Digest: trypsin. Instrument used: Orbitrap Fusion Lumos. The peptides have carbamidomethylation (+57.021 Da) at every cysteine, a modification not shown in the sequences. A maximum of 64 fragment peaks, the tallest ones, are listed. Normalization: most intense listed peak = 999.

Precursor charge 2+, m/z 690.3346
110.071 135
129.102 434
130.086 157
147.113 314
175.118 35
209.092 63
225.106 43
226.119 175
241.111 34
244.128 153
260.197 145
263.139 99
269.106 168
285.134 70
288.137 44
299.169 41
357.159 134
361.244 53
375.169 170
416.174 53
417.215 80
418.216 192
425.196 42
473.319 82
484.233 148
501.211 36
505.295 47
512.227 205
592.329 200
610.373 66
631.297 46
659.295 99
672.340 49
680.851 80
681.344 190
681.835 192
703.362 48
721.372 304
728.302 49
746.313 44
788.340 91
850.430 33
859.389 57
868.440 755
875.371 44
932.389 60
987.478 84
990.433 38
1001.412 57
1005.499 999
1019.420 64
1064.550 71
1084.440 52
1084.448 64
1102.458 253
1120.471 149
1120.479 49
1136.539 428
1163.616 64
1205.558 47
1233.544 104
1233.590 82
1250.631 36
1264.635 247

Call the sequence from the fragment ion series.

The precursor is at m/z 690.3346, its charge is 2+, and its neutral mass is 1378.655 Da.

Take water plus a proton (19.018) as the start and read the y series from the C-terminus:
y1 147.113: +128.095 = K
y2 260.197: +113.084 = L/I
y3 361.244: +101.047 = T
y5 505.295: +144.051 = a gap (could be G + S, in either order)
y6 592.329: +87.034 = S
y7 721.372: +129.043 = E
y8 868.440: +147.068 = F
y9 1005.499: +137.059 = H
y10 1136.539: +131.040 = M
y11 1264.635: +128.096 = K
Final y -> MH+: 115.03 = D

Starting from a proton (1.007), the b series reads from the N-terminus:
b2 244.128: +243.121 = a gap (could be D + K, or G + W, or R + S, in either order)
b3 375.169: +131.041 = M
b4 512.227: +137.058 = H
b5 659.295: +147.068 = F
b6 788.340: +129.045 = E
b7 875.371: +87.031 = S
b8 932.389: +57.018 = G
b9 1019.420: +87.031 = S
b10 1120.471: +101.051 = T
b11 1233.544: +113.073 = L/I
Final b -> MH+ less water: 128.11 = K

The matching sequence is DKMHFESGSTLK, which has a calculated mass of 1378.655 Da. Caveat: nothing in these steps tells L from I.

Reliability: near certain
Annotation:
- y9, 1005.50
- y8, 868.44
- y1-H2O, 129.10
- y10, 1136.54
- y1, 147.11
- y7, 721.37
- b10-H2O, 1102.46
- y11, 1264.64
- b4, 512.23
- y6, 592.33
- b2-H2O, 226.12
- b3, 375.17
- internal MH, 269.11
- y1-NH3, 130.09
- b2, 244.13
- b10, 1120.47
- a4, 484.23
- y2, 260.20
- immonium H, 110.07
- b3-H2O, 357.16
- b11, 1233.54
- b5, 659.30
- b6, 788.34
- internal HF, 285.13
- b9, 1019.42
- b8, 932.39
- b9-H2O, 1001.41
- internal MHF, 416.17
- y3, 361.24
- y7-H2O, 703.36
- a11, 1205.56
- y5, 505.30
- a5, 631.30
- b7, 875.37
- b9-H2O++, 501.21
- internal MH-CO, 241.11
- y8-H2O, 850.43